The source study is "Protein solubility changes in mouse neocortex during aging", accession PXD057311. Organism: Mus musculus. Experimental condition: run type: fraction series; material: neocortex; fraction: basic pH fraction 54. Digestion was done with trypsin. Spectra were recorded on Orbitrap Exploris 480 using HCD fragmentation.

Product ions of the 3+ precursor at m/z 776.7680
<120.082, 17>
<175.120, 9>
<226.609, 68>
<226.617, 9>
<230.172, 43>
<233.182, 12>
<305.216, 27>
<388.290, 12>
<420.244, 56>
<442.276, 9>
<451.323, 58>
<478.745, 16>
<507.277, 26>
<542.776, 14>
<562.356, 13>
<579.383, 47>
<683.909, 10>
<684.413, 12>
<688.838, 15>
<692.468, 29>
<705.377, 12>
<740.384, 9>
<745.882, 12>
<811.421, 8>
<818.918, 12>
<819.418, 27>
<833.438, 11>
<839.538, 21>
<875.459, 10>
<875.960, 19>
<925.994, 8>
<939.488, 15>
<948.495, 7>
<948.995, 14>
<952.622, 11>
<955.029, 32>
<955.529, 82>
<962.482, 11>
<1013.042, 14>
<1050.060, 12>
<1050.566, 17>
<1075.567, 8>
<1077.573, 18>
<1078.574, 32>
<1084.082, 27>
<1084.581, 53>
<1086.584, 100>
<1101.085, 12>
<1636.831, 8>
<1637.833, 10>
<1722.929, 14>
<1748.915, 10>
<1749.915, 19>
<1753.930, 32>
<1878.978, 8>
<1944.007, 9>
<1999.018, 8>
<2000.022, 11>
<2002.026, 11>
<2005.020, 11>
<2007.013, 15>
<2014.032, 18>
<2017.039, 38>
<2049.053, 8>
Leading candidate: [TMTpro]-DSPTQEREELFIQK[TMTpro]
Chance of being right: 99%
Modifications: a TMTpro tag on the N-terminus and a TMTpro tag on K14
Calculated monoisotopic mass: 2327.2618 Da
Error: +8.7 ppm
Bonds covered: 10 of 13
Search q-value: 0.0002
From protein: Serine/threonine-protein phosphatase 2A 56 kDa regulatory subunit (Ppp2r5d, Q7TNL5)
Order not fixed by the main ion series: P3-T4, R7-E9
Peak identities:
m/z 120.08: imm F
m/z 305.22: intact tag
m/z 420.24: b1
m/z 451.32: y1
m/z 507.28: b2
m/z 562.36: y2-NH3
m/z 579.38: y2
m/z 683.91: y8++
m/z 684.41: y8++ isotope
m/z 688.84: b9++
m/z 692.47: y3
m/z 705.38: b4
m/z 818.92: b11++
m/z 833.44: b5
m/z 839.54: y4
m/z 875.46: b12++
m/z 875.96: b12++ isotope
m/z 939.49: b13++
m/z 952.62: y5
m/z 955.03: y13++
m/z 962.48: b6
m/z 1636.83: b11
m/z 1637.83: b11 isotope
m/z 1749.92: b12